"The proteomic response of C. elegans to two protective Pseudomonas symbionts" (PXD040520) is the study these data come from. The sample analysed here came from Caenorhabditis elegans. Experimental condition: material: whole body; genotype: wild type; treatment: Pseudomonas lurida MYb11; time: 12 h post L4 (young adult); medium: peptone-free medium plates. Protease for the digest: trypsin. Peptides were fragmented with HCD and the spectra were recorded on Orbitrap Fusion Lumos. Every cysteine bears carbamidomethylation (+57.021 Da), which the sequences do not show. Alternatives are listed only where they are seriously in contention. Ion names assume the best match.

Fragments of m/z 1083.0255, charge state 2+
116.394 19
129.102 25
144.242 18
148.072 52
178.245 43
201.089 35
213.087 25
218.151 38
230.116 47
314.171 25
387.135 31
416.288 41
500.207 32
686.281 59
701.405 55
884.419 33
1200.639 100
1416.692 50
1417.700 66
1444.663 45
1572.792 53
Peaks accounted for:
- 218.15: y2 +AK
- 416.29: y4 +VV
- 1200.64: y11
- 1416.69: y13 +SE
- 1572.79: y15 +GV
- 201.09: b2 +AE
- 129.10: y1-H2O
- 314.17: internal ELA
- 387.14: internal EPC
- 686.28: internal PCELAD
- 1417.70: y13 iso1
Interpretation: AETQYGVSEPCELADVVVAK (prob. 90%)
Mods: only the fixed ones; Intensity explained: 59%; Backbone bonds with an ion: 6 of 19; Source protein: Twitchin (unc-22, Q23551); Organism: Caenorhabditis elegans; Precursor neutral mass: 2164.036 Da; Order not fixed by the main ion series: A1-E2, T3-Y5, G6-V7, S8-E9, P10-V16, A19-K20